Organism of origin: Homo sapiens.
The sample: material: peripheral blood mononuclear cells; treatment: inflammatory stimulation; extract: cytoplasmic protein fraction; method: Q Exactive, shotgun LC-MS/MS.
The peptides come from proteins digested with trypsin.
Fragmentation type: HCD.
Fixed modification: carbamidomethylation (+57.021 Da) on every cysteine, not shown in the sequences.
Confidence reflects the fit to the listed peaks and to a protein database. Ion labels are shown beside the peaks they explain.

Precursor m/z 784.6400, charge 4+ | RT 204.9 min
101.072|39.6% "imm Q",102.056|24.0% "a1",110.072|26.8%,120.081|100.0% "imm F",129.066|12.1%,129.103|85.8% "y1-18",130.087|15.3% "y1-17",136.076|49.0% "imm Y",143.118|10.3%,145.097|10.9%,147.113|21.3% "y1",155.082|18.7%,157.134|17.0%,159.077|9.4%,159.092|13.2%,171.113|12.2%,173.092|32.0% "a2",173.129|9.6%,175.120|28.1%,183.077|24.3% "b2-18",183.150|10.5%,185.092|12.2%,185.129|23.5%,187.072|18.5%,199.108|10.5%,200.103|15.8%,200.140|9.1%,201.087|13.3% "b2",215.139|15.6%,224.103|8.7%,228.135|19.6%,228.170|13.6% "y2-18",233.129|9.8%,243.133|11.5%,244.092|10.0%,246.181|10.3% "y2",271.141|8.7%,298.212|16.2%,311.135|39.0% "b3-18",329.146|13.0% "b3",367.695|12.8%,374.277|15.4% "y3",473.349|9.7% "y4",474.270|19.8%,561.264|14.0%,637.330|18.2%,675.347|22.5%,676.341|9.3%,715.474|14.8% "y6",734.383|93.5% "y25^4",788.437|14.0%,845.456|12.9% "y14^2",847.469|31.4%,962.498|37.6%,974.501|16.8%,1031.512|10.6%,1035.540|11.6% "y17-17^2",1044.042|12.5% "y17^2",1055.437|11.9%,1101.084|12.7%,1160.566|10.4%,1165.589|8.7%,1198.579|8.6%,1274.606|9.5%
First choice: EAQFGTTAEIYAYREEQDFGIEIVKVK isolated at M+1
Reliability: likely
Close rivals: EAQFGTTAEIYAYREEQ(+0.98)DFGIEIVKVK, long shot
Source protein: Protein cereblon (CRBN, Q96SW2) | Location: 132-158